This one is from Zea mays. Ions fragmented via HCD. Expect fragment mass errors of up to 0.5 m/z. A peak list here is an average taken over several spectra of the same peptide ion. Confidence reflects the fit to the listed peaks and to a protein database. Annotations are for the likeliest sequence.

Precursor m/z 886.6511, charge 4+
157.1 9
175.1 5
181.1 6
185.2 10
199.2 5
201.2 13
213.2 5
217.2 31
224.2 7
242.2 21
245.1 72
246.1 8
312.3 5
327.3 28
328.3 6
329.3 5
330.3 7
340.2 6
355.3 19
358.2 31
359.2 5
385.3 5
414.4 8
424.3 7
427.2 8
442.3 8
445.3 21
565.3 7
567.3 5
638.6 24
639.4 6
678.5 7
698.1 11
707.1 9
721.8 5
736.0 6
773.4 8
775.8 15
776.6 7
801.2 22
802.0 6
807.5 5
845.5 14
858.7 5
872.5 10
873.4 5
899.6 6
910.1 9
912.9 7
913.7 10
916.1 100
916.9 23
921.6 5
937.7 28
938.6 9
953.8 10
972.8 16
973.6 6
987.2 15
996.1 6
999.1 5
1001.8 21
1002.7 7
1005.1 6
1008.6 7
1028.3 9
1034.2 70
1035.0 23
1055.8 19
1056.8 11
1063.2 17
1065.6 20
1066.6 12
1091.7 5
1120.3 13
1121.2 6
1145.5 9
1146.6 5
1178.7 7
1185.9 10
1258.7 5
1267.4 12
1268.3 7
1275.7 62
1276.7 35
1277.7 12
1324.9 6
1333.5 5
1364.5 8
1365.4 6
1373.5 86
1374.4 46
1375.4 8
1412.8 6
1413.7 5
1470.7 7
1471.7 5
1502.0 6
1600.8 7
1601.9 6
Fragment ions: 175.1 y1; 565.3 y5; 678.5 y6; 807.5 y7; 921.6 y8; 1008.6 y9; 1065.6 y10; 1178.7 y11; 1275.7 y12; 638.6 y12²⁺; 1412.8 y13; 707.1 y13²⁺; 1600.8 y15; 801.2 y15²⁺; 858.7 y16²⁺; 937.7 y18²⁺; 987.2 y19²⁺; 1055.8 y20²⁺; 1120.3 y21²⁺; 1185.9 y22²⁺; 1267.4 y23²⁺; 845.5 y23³⁺; 1373.5 y25²⁺; 916.1 y25³⁺; 953.8 y26³⁺; 1001.8 y28³⁺; 1034.2 y29³⁺; 1063.2 y30³⁺; 245.1 b2; 358.2 b3; 445.3 b4; 157.1 y1-H2O; 427.2 b4-H2O; 217.2 a2; 972.8 y27³⁺ or b18²⁺; 359.2 b3 13C; 1276.7 y12 13C; 1413.7 y13 13C; 1601.9 y15 13C
Peptide candidates:
  DELSPSGLPDYMEHVSADGMHPLGSNELSMATR (99%)
PTMs: none
Chemical formula: C148H231N41O54S3
Calculated monoisotopic mass: 3542.5752 Da
Residues the ladder does not order: D1-E2, S6-G7, P9-D10, S16-A17, G19-M20, S29-T32